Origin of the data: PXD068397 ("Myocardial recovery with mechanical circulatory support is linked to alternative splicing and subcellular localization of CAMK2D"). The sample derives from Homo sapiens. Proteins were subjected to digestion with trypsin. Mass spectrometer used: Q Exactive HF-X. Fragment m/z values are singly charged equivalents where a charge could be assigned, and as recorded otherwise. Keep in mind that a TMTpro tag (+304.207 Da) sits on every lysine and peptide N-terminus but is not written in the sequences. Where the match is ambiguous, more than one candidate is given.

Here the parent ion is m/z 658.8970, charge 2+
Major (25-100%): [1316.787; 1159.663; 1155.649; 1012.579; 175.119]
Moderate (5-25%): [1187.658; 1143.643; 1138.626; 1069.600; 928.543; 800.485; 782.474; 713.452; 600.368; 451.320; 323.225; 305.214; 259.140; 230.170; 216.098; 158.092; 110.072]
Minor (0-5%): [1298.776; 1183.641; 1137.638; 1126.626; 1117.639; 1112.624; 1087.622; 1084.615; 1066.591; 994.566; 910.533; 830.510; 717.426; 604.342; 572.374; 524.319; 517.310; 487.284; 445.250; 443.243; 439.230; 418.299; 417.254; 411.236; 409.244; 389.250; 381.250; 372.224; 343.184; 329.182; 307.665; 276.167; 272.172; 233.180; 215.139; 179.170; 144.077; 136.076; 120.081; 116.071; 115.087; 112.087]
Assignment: E[Dehydrated]ALISQLTR [0.90]
PTMs: dehydration on E1; Elemental formula: C52[13C]7H102N14[15N]2O17; Theoretical neutral mass: 1315.7784 Da; Precursor mass error: +0.8 ppm; Intensity explained: 33%; Cleavages seen: 7 of 8; Neutral mass: 1315.779 Da; Residues the ladder does not order: E1-A2
Peaks accounted for: 112.087 imm R-NH3; 158.092 y1-NH3; 175.119 y1; 259.140 y2-NH3; 276.167 y2; 305.214 intact tag; 329.182 int. ISQ; 372.224 y3-NH3; 389.250 y3; 487.284 b2; 517.310 y4; 572.374 a3; 600.368 b3; 604.342 y5; 713.452 b4; 717.426 y6; 782.474 b5-H2O; 800.485 b5; 830.510 y7; 910.533 b6-H2O; 928.543 b6; 1316.787 parent